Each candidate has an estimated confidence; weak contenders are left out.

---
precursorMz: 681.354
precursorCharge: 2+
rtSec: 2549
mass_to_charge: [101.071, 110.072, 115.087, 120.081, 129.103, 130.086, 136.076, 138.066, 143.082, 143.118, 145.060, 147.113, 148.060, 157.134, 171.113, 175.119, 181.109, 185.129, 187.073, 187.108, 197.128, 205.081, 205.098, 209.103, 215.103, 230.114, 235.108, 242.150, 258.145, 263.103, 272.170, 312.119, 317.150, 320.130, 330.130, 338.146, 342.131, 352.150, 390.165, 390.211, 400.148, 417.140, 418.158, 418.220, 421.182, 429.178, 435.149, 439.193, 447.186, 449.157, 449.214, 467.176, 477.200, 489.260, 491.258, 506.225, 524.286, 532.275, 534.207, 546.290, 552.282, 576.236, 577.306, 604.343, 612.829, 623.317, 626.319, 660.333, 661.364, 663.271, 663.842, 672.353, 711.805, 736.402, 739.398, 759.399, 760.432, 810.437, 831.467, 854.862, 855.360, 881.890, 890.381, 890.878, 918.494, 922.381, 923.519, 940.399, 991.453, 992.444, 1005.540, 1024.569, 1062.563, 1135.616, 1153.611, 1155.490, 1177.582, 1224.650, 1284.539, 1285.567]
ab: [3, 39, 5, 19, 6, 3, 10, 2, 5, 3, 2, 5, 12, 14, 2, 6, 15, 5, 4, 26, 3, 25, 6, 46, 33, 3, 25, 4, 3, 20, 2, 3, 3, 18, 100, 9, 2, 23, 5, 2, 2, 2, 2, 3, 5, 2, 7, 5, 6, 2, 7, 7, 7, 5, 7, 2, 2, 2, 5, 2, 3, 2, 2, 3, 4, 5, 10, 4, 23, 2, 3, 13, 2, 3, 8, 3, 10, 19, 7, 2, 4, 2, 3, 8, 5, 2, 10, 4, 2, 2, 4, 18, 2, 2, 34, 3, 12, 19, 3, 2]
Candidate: HAETIALHAGWR
Chance of being right: 60%
Other possibilities: HAETLALHAGWR (35%)
Labelled peaks, assuming the first: y_1 = 175.12, y_3 = 418.22, y_4 = 489.26, y_5 = 626.32, y_6 = 739.40, y_7 = 810.44, y_8 = 923.52, y_9 = 1024.57, y_10 = 1153.61, y_10^2 = 577.31, y_11 = 1224.65, y_11^2 = 612.83, b_2 = 209.10, b_3 = 338.15, b_4 = 439.19, b_5 = 552.28, b_6 = 623.32, b_7 = 736.40, b_4-H2O = 421.18, a_2 = 181.11, a_5 = 524.29, p-H2O^2 = 672.35, imm H = 110.07

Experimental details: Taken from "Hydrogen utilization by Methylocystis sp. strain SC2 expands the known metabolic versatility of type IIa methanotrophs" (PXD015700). Derived from Methylocystis hydrogenophila. Sample conditions: strain: SC2; material: cells. Cleavage enzyme: trypsin. The instrument used was Q Exactive.